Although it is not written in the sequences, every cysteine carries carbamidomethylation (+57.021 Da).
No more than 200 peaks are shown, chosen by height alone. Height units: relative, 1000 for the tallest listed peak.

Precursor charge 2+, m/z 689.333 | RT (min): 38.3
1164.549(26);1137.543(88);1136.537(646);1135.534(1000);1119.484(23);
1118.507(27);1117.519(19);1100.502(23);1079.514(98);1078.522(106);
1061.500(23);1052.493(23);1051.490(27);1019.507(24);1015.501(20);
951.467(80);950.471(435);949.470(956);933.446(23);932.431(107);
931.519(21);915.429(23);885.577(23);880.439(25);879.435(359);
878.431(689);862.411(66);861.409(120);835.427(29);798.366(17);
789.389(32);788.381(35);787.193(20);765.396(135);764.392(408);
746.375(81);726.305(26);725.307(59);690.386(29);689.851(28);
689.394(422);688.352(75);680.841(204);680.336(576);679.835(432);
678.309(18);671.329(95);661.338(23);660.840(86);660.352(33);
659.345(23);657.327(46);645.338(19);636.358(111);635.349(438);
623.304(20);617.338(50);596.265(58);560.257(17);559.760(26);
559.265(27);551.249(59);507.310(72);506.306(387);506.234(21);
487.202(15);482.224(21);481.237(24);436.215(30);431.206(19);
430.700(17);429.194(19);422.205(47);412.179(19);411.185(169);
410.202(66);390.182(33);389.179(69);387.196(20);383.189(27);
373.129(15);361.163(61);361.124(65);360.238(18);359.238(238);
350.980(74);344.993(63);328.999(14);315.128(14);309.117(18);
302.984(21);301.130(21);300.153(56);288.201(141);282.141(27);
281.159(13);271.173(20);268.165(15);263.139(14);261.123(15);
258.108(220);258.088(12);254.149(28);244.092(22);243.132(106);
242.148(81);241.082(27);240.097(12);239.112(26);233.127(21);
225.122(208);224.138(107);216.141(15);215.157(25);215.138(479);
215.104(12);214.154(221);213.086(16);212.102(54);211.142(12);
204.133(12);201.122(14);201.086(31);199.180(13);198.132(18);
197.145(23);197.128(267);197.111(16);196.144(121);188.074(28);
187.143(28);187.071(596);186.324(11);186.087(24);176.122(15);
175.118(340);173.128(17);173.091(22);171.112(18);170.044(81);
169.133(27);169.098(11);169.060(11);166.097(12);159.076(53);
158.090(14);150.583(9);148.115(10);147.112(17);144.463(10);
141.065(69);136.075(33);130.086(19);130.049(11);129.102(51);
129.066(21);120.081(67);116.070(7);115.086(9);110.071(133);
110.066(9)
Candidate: Q[Deamidated]LGEANEEFALR
Match confidence: confident
Monoisotopic mass: 1376.6572 Da; Backbone bonds with an ion: 10 of 11; Taxon: Homo sapiens
Ion assignments:
| m/z | ion |
|---|---|
| 120.081 | imm F |
| 158.090 | y_1-NH3 |
| 159.076 | int GE-CO |
| 169.060 | int GE-H2O |
| 171.112 | int LG |
| 173.091 | int EA-CO |
| 175.118 | y_1 |
| 176.122 | y_1 iso1 |
| 186.087 | int AN |
| 187.071 | int GE |
| 188.074 | int GE iso1 |
| 201.086 | int EA |
| 215.138 | a_2 |
| 216.141 | a_2 iso1 |
| 225.122 | b_2-H2O |
| 240.097 | int GEA-H2O |
| 243.132 | b_2 |
| 244.092 | int NE |
| 258.108 | int GEA |
| 271.173 | y_2-NH3 |
| 282.141 | b_3-H2O |
| 288.201 | y_2 |
| 300.153 | b_3 |
| 315.128 | int EAN |
| 359.238 | y_3 |
| 360.238 | y_3 iso1 |
| 411.185 | b_4-H2O |
| 429.194 | b_4 |
| 431.206 | y_7-NH3 2+ |
| 482.224 | b_5-H2O |
| 506.306 | y_4 |
| 507.310 | y_4 iso1 |
| 559.265 | y_10-H2O 2+ |
| 559.760 | y_10-NH3 2+ |
| 560.257 | y_10-NH3 2+ iso1 |
| 596.265 | b_6-H2O |
| 617.338 | y_5-H2O |
| 635.349 | y_5 |
| 636.358 | y_5 iso1 |
| 680.336 | precursor-H2O 2+ |
| 680.841 | precursor-H2O 2+ iso1 |
| 725.307 | b_7-H2O |
| 726.305 | b_7-H2O iso1 |
| 746.375 | y_6-H2O |
| 764.392 | y_6 |
| 765.396 | y_6 iso1 |
| 861.409 | y_7-NH3 |
| 862.411 | y_7-NH3 iso1 |
| 878.431 | y_7 |
| 879.435 | y_7 iso1 |
| 880.439 | y_7 iso2 |
| 932.431 | y_8-NH3 |
| 949.470 | y_8 |
| 950.471 | y_8 iso1 |
| 951.467 | y_8 iso2 |
| 1078.522 | y_9 |
| 1117.519 | y_10-H2O |
| 1118.507 | y_10-NH3 |
| 1135.534 | y_10 |
| 1136.537 | y_10 iso1 |
| 1137.543 | y_10 iso2 |

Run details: The origin of the sample is Homo sapiens. Proteins were proteolysed with trypsin. Fragmentation was carried out by HCD.